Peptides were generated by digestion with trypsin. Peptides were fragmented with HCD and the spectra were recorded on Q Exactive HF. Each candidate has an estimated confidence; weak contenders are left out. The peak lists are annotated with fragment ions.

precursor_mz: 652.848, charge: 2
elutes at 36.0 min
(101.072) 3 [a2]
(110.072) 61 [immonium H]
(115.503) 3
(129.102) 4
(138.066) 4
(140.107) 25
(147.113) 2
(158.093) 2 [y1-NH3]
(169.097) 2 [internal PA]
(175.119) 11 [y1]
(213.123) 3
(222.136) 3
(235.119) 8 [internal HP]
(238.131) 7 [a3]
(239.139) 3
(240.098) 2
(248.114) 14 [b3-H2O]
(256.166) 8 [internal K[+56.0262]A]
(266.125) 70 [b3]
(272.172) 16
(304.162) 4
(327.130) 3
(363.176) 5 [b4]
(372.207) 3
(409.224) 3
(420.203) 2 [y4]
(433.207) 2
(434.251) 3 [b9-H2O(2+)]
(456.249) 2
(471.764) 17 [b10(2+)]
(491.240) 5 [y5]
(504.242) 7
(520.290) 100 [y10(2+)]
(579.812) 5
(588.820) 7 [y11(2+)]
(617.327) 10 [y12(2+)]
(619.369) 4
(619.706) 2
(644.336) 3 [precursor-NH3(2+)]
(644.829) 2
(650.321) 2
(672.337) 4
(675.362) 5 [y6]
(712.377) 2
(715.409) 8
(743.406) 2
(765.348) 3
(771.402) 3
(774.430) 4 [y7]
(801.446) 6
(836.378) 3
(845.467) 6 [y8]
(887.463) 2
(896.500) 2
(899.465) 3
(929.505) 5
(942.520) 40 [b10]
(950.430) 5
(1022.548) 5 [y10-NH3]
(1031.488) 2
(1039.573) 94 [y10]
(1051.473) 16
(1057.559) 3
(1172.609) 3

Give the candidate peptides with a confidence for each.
{"AGHPPAVK[+56.0262]AGGMR": "probable"}

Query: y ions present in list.
y1, y4, y5, y6, y7, y8, y10, y11 and y12.

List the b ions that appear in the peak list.
b3, b4 and b10.

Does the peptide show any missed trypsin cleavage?
It has none.